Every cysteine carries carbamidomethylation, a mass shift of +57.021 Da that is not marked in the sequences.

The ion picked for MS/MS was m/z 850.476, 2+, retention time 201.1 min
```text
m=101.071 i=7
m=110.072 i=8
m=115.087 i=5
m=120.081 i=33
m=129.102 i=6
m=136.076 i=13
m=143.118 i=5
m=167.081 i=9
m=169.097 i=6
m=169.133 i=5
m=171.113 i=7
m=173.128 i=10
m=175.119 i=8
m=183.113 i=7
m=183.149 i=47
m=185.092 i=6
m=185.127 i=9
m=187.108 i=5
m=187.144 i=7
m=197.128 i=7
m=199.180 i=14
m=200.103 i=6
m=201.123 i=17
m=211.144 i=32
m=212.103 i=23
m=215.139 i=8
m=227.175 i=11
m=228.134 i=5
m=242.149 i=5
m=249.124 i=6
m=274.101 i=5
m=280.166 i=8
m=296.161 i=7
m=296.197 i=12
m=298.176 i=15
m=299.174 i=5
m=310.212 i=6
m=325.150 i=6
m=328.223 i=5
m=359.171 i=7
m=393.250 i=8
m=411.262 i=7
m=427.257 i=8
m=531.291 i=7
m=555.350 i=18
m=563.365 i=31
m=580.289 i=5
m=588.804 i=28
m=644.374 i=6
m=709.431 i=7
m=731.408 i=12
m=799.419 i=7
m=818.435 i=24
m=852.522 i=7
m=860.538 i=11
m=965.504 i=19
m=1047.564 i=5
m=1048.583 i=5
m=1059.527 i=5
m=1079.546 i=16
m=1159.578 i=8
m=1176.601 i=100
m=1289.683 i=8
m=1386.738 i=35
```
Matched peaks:
120.081  imm. F
173.128  a2
183.113  b2-H2O
183.149  int LP-CO
201.123  b2
211.144  int LP
212.103  int PN
228.134  int LN
280.166  int SLP-H2O
296.197  b3-H2O
298.176  int SLP
359.171  int PNF
393.250  b4-H2O
411.262  b4
531.291  y4
580.289  y10-NH3 2+
588.804  y10 2+
644.374  y5
731.408  y6
818.435  y7
965.504  y8
1079.546  y9
1159.578  y10-NH3
1176.601  y10
1289.683  y11
1386.738  y12
Putative peptide: ISLPLPNFSSLNLRE (prob. 0.99)
Modifications: none
Calculated monoisotopic mass: 1698.9305 Da
Backbone bonds with an ion: 10 of 14
Protein match: Vimentin (VIM, P08670)
Residues: 411-425
Species: Homo sapiens
Observed mass: 1698.937 Da

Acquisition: Origin (species): Homo sapiens. The sample: material: breast tumour tissue (FFPE) spiked with super-SILAC mix. The fragmentation method was HCD.